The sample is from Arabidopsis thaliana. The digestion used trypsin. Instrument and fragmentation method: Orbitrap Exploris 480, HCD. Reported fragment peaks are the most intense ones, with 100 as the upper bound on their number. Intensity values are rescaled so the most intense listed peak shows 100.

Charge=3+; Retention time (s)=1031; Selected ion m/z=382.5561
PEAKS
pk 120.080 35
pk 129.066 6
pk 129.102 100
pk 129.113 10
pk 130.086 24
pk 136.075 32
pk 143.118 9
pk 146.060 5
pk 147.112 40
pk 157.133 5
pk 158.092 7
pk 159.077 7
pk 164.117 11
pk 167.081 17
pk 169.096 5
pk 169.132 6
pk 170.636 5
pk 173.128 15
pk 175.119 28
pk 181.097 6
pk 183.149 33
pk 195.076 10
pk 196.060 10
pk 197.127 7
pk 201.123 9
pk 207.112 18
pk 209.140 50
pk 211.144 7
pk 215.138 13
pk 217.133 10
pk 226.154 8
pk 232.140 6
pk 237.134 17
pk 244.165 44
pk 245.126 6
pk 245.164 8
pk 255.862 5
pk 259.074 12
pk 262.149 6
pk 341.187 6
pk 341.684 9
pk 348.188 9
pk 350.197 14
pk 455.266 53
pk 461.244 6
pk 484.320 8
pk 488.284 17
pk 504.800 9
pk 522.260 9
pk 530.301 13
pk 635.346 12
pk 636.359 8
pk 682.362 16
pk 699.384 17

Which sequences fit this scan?
HVPIPSRPSR
Reliability: 99%
Competing matches: none found

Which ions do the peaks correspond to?
* 455.266 = y8^2
* 209.140 = a2
* 175.119 = y1
* 699.384 = y6
* 237.134 = b2
* 682.362 = y6-NH3
* 350.197 = y6^2
* 129.113 = Imm-R
* 341.684 = y6-NH3^2
* 504.800 = y9^2
* 158.092 = y1-NH3
* 262.149 = y2
* 341.187 = y3-H2O
* 245.126 = y2-NH3